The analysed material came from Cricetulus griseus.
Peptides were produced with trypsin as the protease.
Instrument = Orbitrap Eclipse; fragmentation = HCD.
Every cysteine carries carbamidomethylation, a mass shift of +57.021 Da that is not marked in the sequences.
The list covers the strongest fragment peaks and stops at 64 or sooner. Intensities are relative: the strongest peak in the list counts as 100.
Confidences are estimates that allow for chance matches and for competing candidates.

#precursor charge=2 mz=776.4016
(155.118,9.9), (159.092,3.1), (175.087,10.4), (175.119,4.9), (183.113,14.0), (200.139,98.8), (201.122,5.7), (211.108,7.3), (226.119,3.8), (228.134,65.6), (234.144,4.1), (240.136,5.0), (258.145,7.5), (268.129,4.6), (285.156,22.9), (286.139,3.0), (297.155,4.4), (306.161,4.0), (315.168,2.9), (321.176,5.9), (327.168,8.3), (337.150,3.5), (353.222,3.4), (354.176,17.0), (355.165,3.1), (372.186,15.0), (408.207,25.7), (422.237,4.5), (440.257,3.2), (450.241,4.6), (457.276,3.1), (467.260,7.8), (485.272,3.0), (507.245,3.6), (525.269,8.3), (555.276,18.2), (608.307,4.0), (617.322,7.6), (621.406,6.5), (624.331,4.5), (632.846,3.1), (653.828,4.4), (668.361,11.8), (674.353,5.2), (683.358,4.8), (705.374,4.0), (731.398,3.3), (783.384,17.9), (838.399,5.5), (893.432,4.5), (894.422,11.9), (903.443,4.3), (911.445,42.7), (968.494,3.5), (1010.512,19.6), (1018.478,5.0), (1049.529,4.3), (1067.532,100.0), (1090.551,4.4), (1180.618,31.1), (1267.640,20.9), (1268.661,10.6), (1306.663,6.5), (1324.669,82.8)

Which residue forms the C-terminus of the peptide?
Lysine (K).

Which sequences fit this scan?
NLGSLGVQDLFSSSK (firm)

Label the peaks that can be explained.
y2: 234.14
y3: 321.18
y4: 408.21
y5: 555.28
y6: 668.36
y7: 783.38
y8: 911.45
y9: 1010.51
y10: 1067.53
y11: 1180.62
y12: 1267.64
y13: 1324.67
b2: 228.13
b3: 285.16
b4: 372.19
b5: 485.27
y8-H2O: 893.43
y8-NH3: 894.42
y10-H2O: 1049.53
y13-H2O: 1306.66
y13-H2O^2: 653.83
b2-NH3: 211.11
b3-NH3: 268.13
b4-H2O: 354.18
b4-NH3: 355.17
b5-H2O: 467.26
b6-NH3: 525.27
b7-NH3: 624.33
a2: 200.14
a5: 457.28
internal SL-H2O: 183.11
internal SL: 201.12
internal LGS-H2O: 240.14
internal LGS: 258.15
internal GSLG: 315.17

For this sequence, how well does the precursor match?
Calculated m/z: 776.4043; error: -3.5 ppm.